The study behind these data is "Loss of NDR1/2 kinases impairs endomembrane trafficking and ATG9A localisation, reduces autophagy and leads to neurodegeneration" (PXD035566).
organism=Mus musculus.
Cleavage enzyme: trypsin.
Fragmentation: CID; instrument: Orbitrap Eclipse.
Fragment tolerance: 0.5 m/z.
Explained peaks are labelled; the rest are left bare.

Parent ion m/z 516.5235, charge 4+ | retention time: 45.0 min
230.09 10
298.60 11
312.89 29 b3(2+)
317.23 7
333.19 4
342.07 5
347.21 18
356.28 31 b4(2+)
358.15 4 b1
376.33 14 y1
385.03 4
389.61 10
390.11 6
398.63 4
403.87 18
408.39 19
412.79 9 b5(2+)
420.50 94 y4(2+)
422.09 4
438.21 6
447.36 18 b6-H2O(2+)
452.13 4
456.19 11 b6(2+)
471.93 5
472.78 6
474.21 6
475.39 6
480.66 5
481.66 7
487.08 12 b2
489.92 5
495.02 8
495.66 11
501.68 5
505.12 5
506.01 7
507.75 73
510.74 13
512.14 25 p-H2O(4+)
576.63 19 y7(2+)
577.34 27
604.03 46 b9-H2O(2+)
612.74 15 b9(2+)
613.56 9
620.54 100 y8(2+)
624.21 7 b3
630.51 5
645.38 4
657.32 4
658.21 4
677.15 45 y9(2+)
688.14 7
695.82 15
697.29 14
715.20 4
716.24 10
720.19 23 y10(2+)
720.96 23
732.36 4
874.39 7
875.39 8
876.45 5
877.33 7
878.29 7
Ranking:
* [TMT6plex]-QEHSISPTDFC[Carbamidomethyl]RK[TMT6plex] | firm, 99%
Protein match: Mitochondrial Rho GTPase 1 (Rhot1, Q8BG51) | Protein positions: 549-561 | Species: Mus musculus | Neutral mass: 2062.065 Da